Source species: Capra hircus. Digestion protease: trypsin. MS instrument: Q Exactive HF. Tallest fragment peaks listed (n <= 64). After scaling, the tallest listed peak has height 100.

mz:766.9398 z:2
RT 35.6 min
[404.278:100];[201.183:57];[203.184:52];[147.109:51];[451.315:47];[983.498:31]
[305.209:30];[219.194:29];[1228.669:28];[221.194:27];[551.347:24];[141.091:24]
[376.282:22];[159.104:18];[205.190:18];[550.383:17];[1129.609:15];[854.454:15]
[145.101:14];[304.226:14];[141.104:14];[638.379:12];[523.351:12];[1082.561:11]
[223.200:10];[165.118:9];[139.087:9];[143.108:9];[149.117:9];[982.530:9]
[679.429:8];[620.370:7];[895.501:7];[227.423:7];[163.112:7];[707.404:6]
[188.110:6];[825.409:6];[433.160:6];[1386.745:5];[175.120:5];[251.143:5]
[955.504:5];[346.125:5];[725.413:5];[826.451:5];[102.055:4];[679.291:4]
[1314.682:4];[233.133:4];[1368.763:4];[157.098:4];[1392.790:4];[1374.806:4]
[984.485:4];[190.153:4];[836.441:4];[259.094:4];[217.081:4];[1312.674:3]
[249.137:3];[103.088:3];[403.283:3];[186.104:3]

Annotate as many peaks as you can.
451.32 [y_1 +K[+304.2054]], 550.38 [y_2 +V], 679.43 [y_3 +E], 895.50 [y_5 +SE], 982.53 [y_6 +S], 1129.61 [y_7 +F], 404.28 [b_1 +[+304.2054]-V], 551.35 [b_2 +F], 638.38 [b_3 +S], 725.41 [b_4 +S], 854.45 [b_5 +E], 983.50 [b_6 +E], 1082.56 [b_7 +V], 620.37 [b_3-H2O], 707.40 [b_4-H2O], 836.44 [b_5-H2O], 376.28 [a_1], 523.35 [a_2], 955.50 [a_6], 346.13 [int(SEE)], 102.06 [immonium E], 305.21 [intact tag]

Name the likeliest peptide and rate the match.
* [+304.2054]-VFSSEEVK[+304.2054] 99%

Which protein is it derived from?
Protein-arginine deiminase (PADI6, A0A452EN92), residues 170 to 177; the same sequence is also encoded elsewhere (other genes: 2).